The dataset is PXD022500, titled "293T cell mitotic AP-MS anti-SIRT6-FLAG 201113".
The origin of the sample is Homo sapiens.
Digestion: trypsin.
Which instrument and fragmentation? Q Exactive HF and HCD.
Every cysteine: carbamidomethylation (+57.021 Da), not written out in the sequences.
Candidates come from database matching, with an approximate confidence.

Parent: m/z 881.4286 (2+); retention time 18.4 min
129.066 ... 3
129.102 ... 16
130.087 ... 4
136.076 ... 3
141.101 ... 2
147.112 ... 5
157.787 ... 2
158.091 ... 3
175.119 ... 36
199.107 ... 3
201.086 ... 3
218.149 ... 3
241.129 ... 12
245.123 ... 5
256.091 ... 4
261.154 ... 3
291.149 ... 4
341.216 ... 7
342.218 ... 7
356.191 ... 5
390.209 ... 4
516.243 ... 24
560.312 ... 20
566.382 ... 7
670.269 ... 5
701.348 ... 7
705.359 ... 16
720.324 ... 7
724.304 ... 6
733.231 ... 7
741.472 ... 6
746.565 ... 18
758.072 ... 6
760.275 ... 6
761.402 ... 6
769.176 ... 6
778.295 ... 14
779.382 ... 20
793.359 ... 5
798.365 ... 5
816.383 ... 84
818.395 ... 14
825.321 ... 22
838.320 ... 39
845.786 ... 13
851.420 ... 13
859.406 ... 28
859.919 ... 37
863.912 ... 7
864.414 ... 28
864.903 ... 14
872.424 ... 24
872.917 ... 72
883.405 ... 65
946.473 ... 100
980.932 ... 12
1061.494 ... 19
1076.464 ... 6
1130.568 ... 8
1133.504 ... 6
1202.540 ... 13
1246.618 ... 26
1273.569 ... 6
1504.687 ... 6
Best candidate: TREEGKDWAEAVGASR
Est. probability: 0.99
Mods: none; Chemical formula: C73H116N24O27; Explained intensity: 48%; Cleavages seen: 8 of 15; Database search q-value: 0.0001; From protein: Protein PRRC2B (PRRC2B, Q5JSZ5); Species: Homo sapiens; Measured neutral mass: 1760.843 Da; Order not fixed by the main ion series: T1-R2, G5-K6, W8-E10, G13-S15
Fragment matches:
129.066: int(GA)
158.091: y1-NH3
175.119: y1
201.086: int(AE)
241.129: b2-NH3
245.123: y2-NH3
390.209: y4
516.243: b4
560.312: y6
701.348: b6
798.365: b7-H2O
816.383: b7
872.424: p-H2O^2
872.917: p-NH3^2
946.473: y9
1061.494: y10
1202.540: b10
1246.618: y12
1273.569: b11
1504.687: y14